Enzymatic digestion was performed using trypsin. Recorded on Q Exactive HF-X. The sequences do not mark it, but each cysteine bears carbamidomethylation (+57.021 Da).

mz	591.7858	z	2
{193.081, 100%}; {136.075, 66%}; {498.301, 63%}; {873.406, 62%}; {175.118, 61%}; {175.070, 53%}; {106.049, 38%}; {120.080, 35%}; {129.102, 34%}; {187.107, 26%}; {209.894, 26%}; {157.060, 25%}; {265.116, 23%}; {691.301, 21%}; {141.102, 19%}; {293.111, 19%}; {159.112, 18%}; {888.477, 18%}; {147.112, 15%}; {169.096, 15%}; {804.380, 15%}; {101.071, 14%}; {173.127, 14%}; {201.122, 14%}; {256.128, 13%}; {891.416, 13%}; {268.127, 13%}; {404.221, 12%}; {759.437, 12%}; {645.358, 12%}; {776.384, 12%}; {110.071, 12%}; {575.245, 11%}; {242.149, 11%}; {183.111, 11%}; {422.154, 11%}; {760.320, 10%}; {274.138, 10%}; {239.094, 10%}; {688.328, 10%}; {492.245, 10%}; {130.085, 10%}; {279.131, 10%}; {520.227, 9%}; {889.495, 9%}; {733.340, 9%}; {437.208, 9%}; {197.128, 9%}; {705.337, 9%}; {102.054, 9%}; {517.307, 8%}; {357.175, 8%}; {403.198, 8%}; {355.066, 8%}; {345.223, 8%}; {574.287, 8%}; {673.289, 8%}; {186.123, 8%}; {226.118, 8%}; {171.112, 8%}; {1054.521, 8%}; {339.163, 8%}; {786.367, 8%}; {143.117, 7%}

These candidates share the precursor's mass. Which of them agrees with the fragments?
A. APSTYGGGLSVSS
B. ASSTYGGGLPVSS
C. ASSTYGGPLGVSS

(A)
b and y ions matched to peaks: 8 for A, 3 for B and 3 for C.

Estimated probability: 0.99
Annotated peaks:
  106.05 y1
  136.08 Imm-Y
  141.10 a2
  169.10 b2
  175.07 y2-H2O
  193.08 y2
  256.13 b3
  274.14 y3-H2O
  339.16 b4-H2O
  357.18 b4
  673.29 b8-H2O
  691.30 b8
  776.38 a9
  786.37 b9-H2O
  804.38 b9
  873.41 b10-H2O
  891.42 b10